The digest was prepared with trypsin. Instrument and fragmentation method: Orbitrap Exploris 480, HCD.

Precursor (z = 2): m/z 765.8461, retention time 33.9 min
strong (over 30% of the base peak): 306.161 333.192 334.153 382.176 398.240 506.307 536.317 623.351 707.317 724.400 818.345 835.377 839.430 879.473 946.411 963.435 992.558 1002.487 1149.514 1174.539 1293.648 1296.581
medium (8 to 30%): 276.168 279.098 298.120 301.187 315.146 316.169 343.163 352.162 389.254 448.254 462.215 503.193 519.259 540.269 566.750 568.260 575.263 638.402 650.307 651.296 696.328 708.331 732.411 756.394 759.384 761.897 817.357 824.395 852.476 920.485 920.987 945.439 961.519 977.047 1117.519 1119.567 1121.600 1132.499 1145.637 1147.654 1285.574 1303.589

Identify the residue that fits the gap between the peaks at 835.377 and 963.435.
Spacing 128.058 -> glutamine (Q), residue mass 128.059.

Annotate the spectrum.
306.16 [internal FW-CO], 315.15 [internal WQ], 316.17 [y2-NH3+], 333.19 [y2+], 334.15 [internal FW], 382.18 [b3+], 462.22 [internal FWQ], 519.26 [y4+], 566.75 [y9-NH3++], 568.26 [b4+], 575.26 [y9++], 650.31 [y5+], 707.32 [y6+], 817.36 [y7-H2O+], 818.35 [y7-NH3+], 835.38 [y7+], 945.44 [y8-H2O+], 946.41 [y8-NH3+], 963.44 [y8+], 1132.50 [y9-NH3+], 1149.51 [y9+], 1296.58 [y10+]

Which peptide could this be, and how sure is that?
SFFWQQGMADWK
How sure: very strong, 99%
Other contenders: nothing close
Probably co-isolated: AILAHPEFIEGDYDTSFLTR, 3+, precursor 765.71. Ions: 276.17 [y2+], 389.25 [y3+], 506.31 [b5+], 536.32 [y4+], 623.35 [y5+], 724.40 [y6+], 839.43 [y7+], 879.47 [b8+], 992.56 [b9+], 1002.49 [y8+], 1117.52 [y9+], 1121.60 [b10+], 1174.54 [y10+], 1293.65 [b12+], 1303.59 [y11+]